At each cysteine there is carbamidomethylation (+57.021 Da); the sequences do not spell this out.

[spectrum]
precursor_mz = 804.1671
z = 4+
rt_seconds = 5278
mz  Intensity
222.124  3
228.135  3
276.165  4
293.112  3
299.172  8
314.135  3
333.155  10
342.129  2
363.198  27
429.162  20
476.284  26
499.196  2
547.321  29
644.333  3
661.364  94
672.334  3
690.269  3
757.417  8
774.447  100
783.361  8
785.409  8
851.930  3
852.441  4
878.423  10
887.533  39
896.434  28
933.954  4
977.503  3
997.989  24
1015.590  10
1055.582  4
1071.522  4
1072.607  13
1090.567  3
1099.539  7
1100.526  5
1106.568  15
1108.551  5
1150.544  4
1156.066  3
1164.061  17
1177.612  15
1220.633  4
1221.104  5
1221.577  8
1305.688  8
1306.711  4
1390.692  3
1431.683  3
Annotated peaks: 276.165 y2; 363.198 y3; 476.284 y4; 547.321 y5; 661.364 y6; 774.447 y7; 887.533 y8; 1015.590 y9; 1072.607 y10; 314.135 b3; 429.162 b4; 783.361 b7; 896.434 b8; 1106.568 b10; 1177.612 b11; 851.930 b16²⁺; 997.989 b18²⁺; 1071.522 b19²⁺; 1164.061 b21²⁺; 644.333 y6-NH3; 757.417 y7-NH3; 1055.582 y10-NH3; 878.423 b8-H2O; 228.135 internal IN; 293.112 internal YE; 299.172 internal GQI; 333.155 internal FGQ; 342.129 internal PED; 690.269 internal PN(deam)NAYE
Putative peptide: SPEDPEKLPIAKPN(deam)NAYEFGQIINALSTR
Assignment confidence: tentative
Lower-ranked matches: SPEDPEKLPIAKPNN(deam)AYEFGQIINALSTR - tentative
The site of the modification is ambiguous.
Protein match: Sperm-associated antigen 1 (SPAG1, Q07617)
Species: Homo sapiens
Observed mass: 3212.639 Da

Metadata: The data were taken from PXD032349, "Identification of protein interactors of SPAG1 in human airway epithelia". Sample organism: Homo sapiens. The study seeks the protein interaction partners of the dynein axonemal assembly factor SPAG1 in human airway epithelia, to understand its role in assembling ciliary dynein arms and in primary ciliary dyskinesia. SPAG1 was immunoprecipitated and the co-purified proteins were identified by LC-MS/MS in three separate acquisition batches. The sample was digested using trypsin. Measured on Q Exactive HF (HCD).